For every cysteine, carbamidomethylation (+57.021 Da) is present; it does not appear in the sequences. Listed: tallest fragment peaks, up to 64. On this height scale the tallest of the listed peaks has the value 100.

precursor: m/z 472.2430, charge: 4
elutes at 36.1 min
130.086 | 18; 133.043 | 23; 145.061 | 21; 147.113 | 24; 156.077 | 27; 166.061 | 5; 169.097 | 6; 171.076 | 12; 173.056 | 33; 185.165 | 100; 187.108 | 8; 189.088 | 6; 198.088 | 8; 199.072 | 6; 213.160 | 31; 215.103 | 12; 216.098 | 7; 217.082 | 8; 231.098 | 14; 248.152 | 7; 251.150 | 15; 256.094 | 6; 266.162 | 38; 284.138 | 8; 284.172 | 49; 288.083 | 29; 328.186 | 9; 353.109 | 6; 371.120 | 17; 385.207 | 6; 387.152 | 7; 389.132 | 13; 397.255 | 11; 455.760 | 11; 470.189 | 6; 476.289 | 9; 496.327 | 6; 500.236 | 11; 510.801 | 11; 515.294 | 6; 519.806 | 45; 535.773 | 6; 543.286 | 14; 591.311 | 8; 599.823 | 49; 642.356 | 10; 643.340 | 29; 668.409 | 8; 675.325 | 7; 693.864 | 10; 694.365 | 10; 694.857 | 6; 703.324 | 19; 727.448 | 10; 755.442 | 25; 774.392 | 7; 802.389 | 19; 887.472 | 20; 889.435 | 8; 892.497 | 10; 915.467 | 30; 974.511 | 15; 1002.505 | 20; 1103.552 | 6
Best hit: LVN[Deamidated]GDTSCSGRLEVLHK
P(correct): 0.98
Lower-ranked matches: none in contention
Modified residues: deamidation on N3; Molecular formula: C78H132N24O28S; Calculated monoisotopic mass: 1884.9364 Da; Mass error: +3.5 ppm; Intensity explained: 64%; Protein match: CD5 molecule like (CD5L, A6QNW7); Species: Bos taurus; Order not shown by the fragments: L1-V2, G10-E13
What each peak is:
130.086 | 18 [y1-NH3+]; 133.043 | 23 [immonium C(cam)]; 145.061 | 21 [internal SG]; 147.113 | 24 [y1+]; 156.077 | 27 [n/a]; 166.061 | 5 [n/a]; 169.097 | 6 [n/a]; 171.076 | 12 [internal TS-H2O]; 173.056 | 33 [internal N[Deamidated]G]; 185.165 | 100 [a2+]; 187.108 | 8 [internal VN[Deamidated]-CO]; 189.088 | 6 [internal TS]; 198.088 | 8 [n/a]; 199.072 | 6 [internal DT-H2O]; 213.160 | 31 [b2+]; 215.103 | 12 [internal VN[Deamidated]]; 216.098 | 7 [n/a]; 217.082 | 8 [internal DT]; 231.098 | 14 [n/a]; 248.152 | 7 [n/a]; 251.150 | 15 [internal LH]; 256.094 | 6 [n/a]; 266.162 | 38 [y2-H2O+]; 284.138 | 8 [n/a]; 284.172 | 49 [y2+]; 288.083 | 29 [internal N[Deamidated]GD]; 328.186 | 9 [b3+]; 353.109 | 6 [n/a]; 371.120 | 17 [n/a]; 385.207 | 6 [b4+]; 387.152 | 7 [internal VN[Deamidated]GD]; 389.132 | 13 [internal N[Deamidated]GDT]; 397.255 | 11 [y3+]; 455.760 | 11 [n/a]; 470.189 | 6 [n/a]; 476.289 | 9 [y8++]; 496.327 | 6 [y4+]; 500.236 | 11 [b5+]; 510.801 | 11 [y9-H2O++]; 515.294 | 6 [n/a]; 519.806 | 45 [y9++]; 535.773 | 6 [n/a]; 543.286 | 14 [n/a]; 591.311 | 8 [y10-NH3++]; 599.823 | 49 [y10++]; 642.356 | 10 [n/a]; 643.340 | 29 [y11++]; 668.409 | 8 [n/a]; 675.325 | 7 [n/a]; 693.864 | 10 [y12++]; 694.365 | 10 [y12++ iso1]; 694.857 | 6 [n/a]; 703.324 | 19 [n/a]; 727.448 | 10 [n/a]; 755.442 | 25 [n/a]; 774.392 | 7 [n/a]; 802.389 | 19 [n/a]; 887.472 | 20 [n/a]; 889.435 | 8 [n/a]; 892.497 | 10 [n/a]; 915.467 | 30 [n/a]; 974.511 | 15 [n/a]; 1002.505 | 20 [n/a]; 1103.552 | 6 [n/a]

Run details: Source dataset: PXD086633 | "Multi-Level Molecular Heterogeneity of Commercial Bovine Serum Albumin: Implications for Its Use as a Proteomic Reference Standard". Organism of origin: Bos taurus. Protease for the digest: trypsin. Acquisition: HCD on Q Exactive.